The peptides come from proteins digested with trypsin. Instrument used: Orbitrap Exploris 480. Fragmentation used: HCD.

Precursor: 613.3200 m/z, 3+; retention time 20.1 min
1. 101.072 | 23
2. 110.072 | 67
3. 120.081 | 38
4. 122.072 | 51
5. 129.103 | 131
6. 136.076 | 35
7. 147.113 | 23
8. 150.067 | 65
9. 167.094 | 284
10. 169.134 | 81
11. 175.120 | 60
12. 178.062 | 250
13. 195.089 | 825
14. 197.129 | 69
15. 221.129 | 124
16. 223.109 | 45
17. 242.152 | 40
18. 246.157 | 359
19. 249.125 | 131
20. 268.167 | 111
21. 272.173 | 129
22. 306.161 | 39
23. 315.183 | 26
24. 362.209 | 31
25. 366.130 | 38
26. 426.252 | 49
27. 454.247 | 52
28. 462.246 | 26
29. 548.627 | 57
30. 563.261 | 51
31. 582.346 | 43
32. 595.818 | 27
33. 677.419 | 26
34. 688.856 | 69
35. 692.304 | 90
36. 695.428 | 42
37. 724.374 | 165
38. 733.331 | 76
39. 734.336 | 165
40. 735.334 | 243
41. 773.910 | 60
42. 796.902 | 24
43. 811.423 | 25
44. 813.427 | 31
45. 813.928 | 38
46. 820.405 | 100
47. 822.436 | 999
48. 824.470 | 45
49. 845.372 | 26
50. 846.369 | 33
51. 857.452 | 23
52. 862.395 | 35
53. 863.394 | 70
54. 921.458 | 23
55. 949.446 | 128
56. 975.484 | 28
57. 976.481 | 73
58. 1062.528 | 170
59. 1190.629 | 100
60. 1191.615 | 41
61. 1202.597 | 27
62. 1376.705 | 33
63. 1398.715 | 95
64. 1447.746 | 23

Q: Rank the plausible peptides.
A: GHPVAWKLEKEMADAR (99%)

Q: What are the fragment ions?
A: 110.072 imm. H, 167.094 a(2), 169.134 PV-CO internal, 175.120 y(1), 195.089 b(2), 197.129 PV internal, 246.157 y(2), 268.167 PVA internal, 315.183 WK internal, 454.247 PVAW internal, 462.246 b(5), 548.627 y(14)+++, 563.261 y(5), 582.346 PVAWK internal, 595.818 y(10)++, 688.856 y(11)++, 692.304 y(6), 695.428 PVAWKL internal, 724.374 y(12)++, 773.910 y(13)++, 796.902 b(14)++, 813.427 y(14)-H2O++, 813.928 y(14)-NH3++, 820.405 y(7), 822.436 y(14)++, 949.446 y(8), 1062.528 y(9), 1190.629 y(10), 1376.705 y(11), 1447.746 y(12)